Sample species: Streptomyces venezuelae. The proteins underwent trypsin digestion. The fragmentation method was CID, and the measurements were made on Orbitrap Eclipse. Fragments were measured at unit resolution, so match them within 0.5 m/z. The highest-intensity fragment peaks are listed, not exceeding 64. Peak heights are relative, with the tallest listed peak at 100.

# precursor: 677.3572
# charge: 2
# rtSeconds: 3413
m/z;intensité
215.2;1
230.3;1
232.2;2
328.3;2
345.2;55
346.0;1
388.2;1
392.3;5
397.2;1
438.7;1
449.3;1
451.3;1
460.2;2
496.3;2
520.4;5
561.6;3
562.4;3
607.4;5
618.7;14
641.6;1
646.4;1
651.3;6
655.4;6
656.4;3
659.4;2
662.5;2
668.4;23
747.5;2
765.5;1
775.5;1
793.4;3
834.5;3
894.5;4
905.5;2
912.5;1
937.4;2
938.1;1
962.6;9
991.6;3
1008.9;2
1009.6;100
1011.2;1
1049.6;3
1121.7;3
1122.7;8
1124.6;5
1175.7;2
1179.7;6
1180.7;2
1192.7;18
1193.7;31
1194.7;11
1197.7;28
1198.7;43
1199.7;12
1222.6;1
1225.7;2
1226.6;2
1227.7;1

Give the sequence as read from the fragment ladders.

From precursor m/z 677.3572 and charge 2+, the neutral mass comes to 1352.700 Da.

y series, reading in from the C-terminus, initial value water plus a proton (19.018):
y2 232.2: +213.2 = perhaps G + R, or N + V (order unknown)
y3 345.2: +113.0 = L/I
y? 747.5: +402.3 = residues not identified by this step
y? 834.5: +87.0 = S
y? 962.6: +128.1 = perhaps Q, or A + G (order unknown)
Remaining mass between the last y ion and MH+: 391.1 = S with the terminal +304.21

b ladder from the N-terminus, baseline proton = 1.007:
b1 392.3: +391.3 = S with the terminal +304.21
b? 520.4: +128.1 = perhaps Q, or A + G (order unknown)
b? 607.4: +87.0 = S
b? 793.4: +186.0 = W
b? 894.5: +101.1 = T
b? 1009.6: +115.1 = D
b? 1122.7: +113.1 = L/I
b? 1179.7: +57.0 = G
From the last b ion up to MH+ less water: 156.0 = R

Result: [TMTpro]-S[128.1 Da]SWTDLGR, incomplete where a mass is shown. L is written for L/I.

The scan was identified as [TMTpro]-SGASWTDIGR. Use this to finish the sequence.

Gap 128.1 -> GA (128.059)
Whole peptide: calculated 1352.701 Da, measured 1352.700.

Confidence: 0.99
What each peak is: {"y2": 232.2, "y3": 345.2, "b1": 392.3, "b3": 520.4, "b4": 607.4, "precursor-18(2+)": 668.4, "y6": 747.5, "b5": 793.4, "y7": 834.5, "b6": 894.5, "y9": 962.6, "b7-18": 991.6, "b7": 1009.6, "b8": 1122.7, "b9": 1179.7, "b9 isotope": 1180.7}